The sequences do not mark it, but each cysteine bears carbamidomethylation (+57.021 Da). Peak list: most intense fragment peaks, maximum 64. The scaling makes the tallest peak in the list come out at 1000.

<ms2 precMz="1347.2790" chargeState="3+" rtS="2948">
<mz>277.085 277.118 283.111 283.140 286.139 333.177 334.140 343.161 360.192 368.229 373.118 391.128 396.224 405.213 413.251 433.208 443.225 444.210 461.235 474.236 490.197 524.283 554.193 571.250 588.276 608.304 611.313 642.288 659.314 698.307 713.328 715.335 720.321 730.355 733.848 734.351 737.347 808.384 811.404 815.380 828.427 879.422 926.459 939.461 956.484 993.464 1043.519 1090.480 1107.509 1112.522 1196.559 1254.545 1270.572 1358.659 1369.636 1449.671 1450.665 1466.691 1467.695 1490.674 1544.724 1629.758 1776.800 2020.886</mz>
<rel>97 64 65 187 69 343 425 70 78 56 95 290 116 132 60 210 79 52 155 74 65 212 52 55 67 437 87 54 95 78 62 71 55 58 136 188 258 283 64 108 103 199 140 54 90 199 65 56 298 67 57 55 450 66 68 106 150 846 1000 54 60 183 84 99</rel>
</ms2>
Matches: {"FGEVPANLQSSIDGETFEVNEM[Oxidation]YPVYNNAAEFQGEK": "confident"}
Calculated monoisotopic mass: 4038.8106 Da
Explained intensity: 90%
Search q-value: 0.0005
Protein: Chain A, Rubrerythrin From Pyrococcus Furiosus (COPRO5265_0476, B5Y7T8)
Protein positions: 63-98
Taxon: Coprothermobacter proteolyticus
Measured neutral mass: 4038.815 Da
Labelled peaks:
ion	m/z
internal EM[Oxidation]	277.085
internal FE	277.118
internal PAN	283.140
internal GEV	286.139
y3	333.177
b3	334.140
internal EVN	343.161
internal YPV	360.192
internal NEM[Oxidation]-H2O	373.118
internal NEM[Oxidation]	391.128
internal PANL	396.224
a4	405.213
b4	433.208
y4-H2O	443.225
y4-NH3	444.210
y4	461.235
internal PVYN	474.236
internal VNEM[Oxidation]	490.197
internal PANLQ	524.283
internal NEM[Oxidation]Y	554.193
internal PVYNN	588.276
y5	608.304
internal PANLQS	611.313
internal PVYNNA	659.314
b7	715.335
y6-NH3	720.321
y13++	733.848
y13++ 13C	734.351
y6	737.347
y7	808.384
b8-NH3	811.404
y14++	815.380
b8	828.427
y8	879.422
b9-NH3	939.461
b9	956.484
y9	993.464
b10	1043.519
y10-NH3	1090.480
y10	1107.509
y11	1270.572
b13	1358.659
y12	1369.636
y13-NH3	1449.671
y13-NH3 13C	1450.665
y13	1466.691
y13 13C	1467.695
b15	1544.724
y14	1629.758
y15	1776.800

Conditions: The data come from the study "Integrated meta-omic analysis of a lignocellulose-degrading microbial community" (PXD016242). Sample conditions: organism: SEM1b microbial consortium (Ruminiclostridium thermocellum, Coprothermobacter proteolyticus, Methanothermobacter thermautotrophicus and others); material: cells from culture; medium: spruce cellulose medium; time: 13 h. Proteins were subjected to digestion with trypsin. For these measurements the instrument was Q Exactive and fragmentation was done by HCD.